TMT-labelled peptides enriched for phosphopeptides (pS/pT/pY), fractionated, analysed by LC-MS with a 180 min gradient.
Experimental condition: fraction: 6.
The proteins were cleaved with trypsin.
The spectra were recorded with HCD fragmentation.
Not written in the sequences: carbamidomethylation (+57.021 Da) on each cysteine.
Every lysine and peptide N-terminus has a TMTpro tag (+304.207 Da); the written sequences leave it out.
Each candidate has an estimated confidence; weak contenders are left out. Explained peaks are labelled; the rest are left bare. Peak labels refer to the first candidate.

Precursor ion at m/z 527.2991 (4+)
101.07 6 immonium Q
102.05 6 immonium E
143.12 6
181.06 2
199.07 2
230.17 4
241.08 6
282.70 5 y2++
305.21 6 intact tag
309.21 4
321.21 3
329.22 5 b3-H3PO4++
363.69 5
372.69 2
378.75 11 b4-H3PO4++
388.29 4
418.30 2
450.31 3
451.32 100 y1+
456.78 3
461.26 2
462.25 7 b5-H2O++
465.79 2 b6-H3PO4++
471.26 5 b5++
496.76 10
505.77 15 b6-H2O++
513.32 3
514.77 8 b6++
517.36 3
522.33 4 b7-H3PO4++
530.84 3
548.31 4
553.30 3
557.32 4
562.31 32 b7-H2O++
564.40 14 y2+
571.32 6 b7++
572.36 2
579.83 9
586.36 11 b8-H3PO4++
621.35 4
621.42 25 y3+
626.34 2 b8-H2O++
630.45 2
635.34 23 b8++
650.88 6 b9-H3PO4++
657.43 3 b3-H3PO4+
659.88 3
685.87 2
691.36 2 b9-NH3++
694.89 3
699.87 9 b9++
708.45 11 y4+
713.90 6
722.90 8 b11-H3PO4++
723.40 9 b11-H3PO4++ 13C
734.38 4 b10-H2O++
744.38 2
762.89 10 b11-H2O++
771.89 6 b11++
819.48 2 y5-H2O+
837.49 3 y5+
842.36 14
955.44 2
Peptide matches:
1. RLT[+79.9663]VSSLQESGLK: 95%
PTMs: phosphorylation on T3
Monoisotopic mass: 2105.1743 Da
Intensity explained: 74%